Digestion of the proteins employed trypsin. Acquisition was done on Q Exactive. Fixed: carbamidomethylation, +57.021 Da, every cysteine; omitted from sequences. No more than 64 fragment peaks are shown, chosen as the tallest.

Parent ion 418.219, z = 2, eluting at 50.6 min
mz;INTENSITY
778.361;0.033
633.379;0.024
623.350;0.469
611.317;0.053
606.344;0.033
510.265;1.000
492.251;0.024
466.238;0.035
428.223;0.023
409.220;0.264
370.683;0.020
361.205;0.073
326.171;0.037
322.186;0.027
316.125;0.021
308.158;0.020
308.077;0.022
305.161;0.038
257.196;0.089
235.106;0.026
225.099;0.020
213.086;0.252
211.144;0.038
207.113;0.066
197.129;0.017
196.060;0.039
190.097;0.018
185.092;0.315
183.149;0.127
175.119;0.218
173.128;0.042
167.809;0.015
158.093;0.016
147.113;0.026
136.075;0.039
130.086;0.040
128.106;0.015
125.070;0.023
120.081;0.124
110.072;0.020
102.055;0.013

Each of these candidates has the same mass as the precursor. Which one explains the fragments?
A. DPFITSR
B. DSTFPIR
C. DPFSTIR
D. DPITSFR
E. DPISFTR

(D)
Ion types: b and y; matched: 3 for A, 2 for B, 3 for C, 7 for D and 5 for E.

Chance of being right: 0.99
What each peak is:
510.265 y4
623.350 y5
185.092 a2
409.220 y3
213.086 b2
175.119 y1
183.149 internal PI-CO
120.081 immonium F
207.113 internal SF-CO
305.161 y2-NH3
211.144 internal PI
326.171 b3
322.186 y2
235.106 internal SF
492.251 y4-H2O
308.158 b3-H2O
158.093 y1-NH3